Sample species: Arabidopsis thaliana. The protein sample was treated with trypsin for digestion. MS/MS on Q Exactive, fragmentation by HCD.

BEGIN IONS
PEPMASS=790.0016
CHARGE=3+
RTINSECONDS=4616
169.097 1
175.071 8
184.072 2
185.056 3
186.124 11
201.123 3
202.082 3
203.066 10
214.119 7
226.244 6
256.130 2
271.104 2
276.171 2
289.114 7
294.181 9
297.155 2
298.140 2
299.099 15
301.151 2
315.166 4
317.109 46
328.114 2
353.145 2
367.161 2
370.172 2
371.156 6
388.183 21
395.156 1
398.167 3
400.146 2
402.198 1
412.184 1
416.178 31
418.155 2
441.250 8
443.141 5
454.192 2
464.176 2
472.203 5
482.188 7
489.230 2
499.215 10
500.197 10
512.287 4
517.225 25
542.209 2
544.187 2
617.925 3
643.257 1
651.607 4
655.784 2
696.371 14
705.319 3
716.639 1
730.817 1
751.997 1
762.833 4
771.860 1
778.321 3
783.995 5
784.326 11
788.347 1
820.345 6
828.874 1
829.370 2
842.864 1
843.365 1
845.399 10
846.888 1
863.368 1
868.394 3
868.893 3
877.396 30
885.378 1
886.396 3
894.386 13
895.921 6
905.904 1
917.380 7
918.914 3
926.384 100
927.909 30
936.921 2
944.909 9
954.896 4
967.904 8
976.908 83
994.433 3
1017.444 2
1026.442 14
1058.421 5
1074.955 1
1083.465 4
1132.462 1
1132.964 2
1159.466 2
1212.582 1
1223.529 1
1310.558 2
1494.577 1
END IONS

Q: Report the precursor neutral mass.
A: 2366.983 Da, which is the difference m/z − 1.00728 multiplied by 3.

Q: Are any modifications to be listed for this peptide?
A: Affirmative: oxidation on M13 and phosphorylation on S15.

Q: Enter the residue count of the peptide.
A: The peptide has 21 residues.

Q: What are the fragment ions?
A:
| m/z | ion |
|---|---|
| 175.07 | a2 |
| 184.07 | int SN-18 |
| 185.06 | b2-18 |
| 186.12 | int NV-28 |
| 201.12 | int VT |
| 202.08 | int SN |
| 203.07 | b2 |
| 214.12 | int NV |
| 256.13 | int PSA |
| 276.17 | y2-18 |
| 289.11 | a3 |
| 294.18 | y2 |
| 297.16 | int NVT-18 |
| 299.10 | b3-18 |
| 301.15 | int SNV |
| 315.17 | int NVT |
| 317.11 | b3 |
| 328.11 | int PDD |
| 388.18 | a4 |
| 398.17 | b4-18 |
| 402.20 | int SNVT |
| 416.18 | b4 |
| 441.25 | y3 |
| 443.14 | int PDDD |
| 489.23 | a5 |
| 499.22 | b5-18 |
| 500.20 | b5-17 |
| 512.29 | y4 |
| 517.23 | b5 |
| 542.21 | int PDDDV |
| 655.78 | y11^2+ |
| 696.37 | y6 |
| 705.32 | y12^2+ |
| 762.83 | y13^2+ |
| 784.00 | p-18^3+ |
| 784.33 | p-17^3+ |
| 788.35 | y14-64^2+ |
| 820.35 | y14^2+ |
| 828.87 | y15-98^2+ |
| 829.37 | y15-98^2+ 13C |
| 863.37 | y7 |
| 877.40 | y16-98^2+ |
| 894.39 | y16-64^2+ |
| 917.38 | y16-18^2+ |
| 926.38 | y16^2+ |
| 944.91 | y17-64^2+ |
| 967.90 | y17-18^2+ |
| 976.91 | y17^2+ |
| 1017.44 | y18-18^2+ |
| 1026.44 | y18^2+ |
| 1058.42 | b10 |
| 1074.96 | y19-17^2+ |
| 1083.47 | y19^2+ |
| 1212.58 | y11-98 |
| 1223.53 | y10 |
| 1310.56 | y11 |

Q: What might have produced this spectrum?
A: DSNVTPDDDVSGM(ox)RS(ph)PSAFFK (0.98)